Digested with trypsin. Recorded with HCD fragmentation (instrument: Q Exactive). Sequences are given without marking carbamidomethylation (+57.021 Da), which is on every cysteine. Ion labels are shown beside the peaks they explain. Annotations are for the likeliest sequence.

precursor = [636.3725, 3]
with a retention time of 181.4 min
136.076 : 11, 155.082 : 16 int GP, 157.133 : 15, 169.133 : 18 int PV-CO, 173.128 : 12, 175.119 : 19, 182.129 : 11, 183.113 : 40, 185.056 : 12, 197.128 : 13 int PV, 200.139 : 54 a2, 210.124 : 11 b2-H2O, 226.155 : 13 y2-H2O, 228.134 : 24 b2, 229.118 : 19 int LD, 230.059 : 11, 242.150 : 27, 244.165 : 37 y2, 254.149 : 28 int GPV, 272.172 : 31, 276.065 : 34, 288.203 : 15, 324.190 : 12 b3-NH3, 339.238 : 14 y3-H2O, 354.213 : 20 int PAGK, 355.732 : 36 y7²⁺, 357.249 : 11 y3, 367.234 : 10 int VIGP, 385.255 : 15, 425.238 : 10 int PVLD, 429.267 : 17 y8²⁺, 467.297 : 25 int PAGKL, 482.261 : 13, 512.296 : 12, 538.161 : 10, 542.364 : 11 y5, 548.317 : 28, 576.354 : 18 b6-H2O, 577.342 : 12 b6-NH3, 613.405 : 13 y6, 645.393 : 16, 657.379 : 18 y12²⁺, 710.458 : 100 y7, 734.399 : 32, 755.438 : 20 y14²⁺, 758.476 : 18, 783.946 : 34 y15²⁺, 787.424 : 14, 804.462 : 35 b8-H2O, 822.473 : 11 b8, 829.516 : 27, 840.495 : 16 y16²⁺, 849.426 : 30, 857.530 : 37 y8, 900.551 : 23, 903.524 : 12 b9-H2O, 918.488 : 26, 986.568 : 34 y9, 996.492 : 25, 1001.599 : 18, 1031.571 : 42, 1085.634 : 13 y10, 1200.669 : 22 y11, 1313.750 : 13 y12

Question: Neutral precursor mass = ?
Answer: That works out to 1906.096 Da: (m/z − 1.00728) × 3.

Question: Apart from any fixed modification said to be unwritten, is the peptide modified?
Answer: No, none.

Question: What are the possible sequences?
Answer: {"QVIGPVLDVEFPAGKLPK": 0.99}

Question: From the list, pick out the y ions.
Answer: y2, y3, y5, y6, y7, y8, y9, y10, y11, y12, y14, y15 and y16.